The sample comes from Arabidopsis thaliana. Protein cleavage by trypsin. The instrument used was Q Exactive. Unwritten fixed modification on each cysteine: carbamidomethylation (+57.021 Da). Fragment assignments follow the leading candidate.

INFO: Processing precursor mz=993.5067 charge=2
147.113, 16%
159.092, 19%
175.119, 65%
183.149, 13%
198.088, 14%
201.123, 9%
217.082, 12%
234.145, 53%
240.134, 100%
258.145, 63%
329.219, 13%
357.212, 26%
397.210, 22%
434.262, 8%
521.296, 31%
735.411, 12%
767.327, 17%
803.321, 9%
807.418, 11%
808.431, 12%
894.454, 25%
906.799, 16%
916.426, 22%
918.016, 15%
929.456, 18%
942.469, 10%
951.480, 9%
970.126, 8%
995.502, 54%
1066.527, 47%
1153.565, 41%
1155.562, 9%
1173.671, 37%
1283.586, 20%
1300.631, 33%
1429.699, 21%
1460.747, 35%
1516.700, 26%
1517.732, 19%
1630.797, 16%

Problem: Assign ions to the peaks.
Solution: y1+ +K = 147.113 | y2+ +S = 234.145 | y4+ +SI = 434.262 | y5+ +S = 521.296 | y8+ +TNA = 807.418 | y9+ +S = 894.454 | y10+ +T = 995.502 | y11+ +A = 1066.527 | y12+ +S = 1153.565 | y13+ +F = 1300.631 | y14+ +E = 1429.699 | y15+ +S = 1516.700 | b3+ +GTV = 258.145 | b4+ +V = 357.212 | y3-H2O+ = 329.219 | b3-H2O+ = 240.134 | TV internal = 201.123 | SE internal = 217.082

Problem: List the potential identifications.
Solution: GTVVLSEFSATSTNASSISK
Confidence in the match: very strong, 99%